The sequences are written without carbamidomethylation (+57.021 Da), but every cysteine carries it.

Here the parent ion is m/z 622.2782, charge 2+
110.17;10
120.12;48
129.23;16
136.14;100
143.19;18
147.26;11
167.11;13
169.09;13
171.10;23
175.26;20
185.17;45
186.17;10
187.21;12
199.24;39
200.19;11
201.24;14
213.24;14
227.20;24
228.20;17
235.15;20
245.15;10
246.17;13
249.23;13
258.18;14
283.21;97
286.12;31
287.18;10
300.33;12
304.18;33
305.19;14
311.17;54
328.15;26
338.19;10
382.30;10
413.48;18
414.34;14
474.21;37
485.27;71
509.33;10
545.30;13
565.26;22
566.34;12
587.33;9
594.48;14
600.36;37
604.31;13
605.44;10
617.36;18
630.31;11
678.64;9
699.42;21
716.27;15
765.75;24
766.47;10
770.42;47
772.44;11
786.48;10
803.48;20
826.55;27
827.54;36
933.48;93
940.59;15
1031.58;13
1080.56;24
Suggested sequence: YFM[+31.9898]AVDYRF - high, 90%
Modified residues: dioxidation on M3 | Error: +3.1 ppm | Measured neutral mass: 1242.542 Da | Order not shown by the fragments: Y7-F9
Assignments:
m/z 120.12: F immonium
m/z 283.21: a2
m/z 304.18: y2-H2O
m/z 311.17: b2
m/z 474.21: b3
m/z 485.27: y3
m/z 545.30: b4
m/z 600.36: y4
m/z 699.42: y5
m/z 770.42: y6
m/z 933.48: y7
m/z 1080.56: y8

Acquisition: Biological source: Salmonella phage SPN3US. Experimental condition: material: cells; medium: M9CA medium with glucose. The enzyme used for digestion was trypsin. The peptides were measured on Orbitrap Fusion Lumos. Low-resolution MS/MS; allow 0.5 m/z on fragment masses.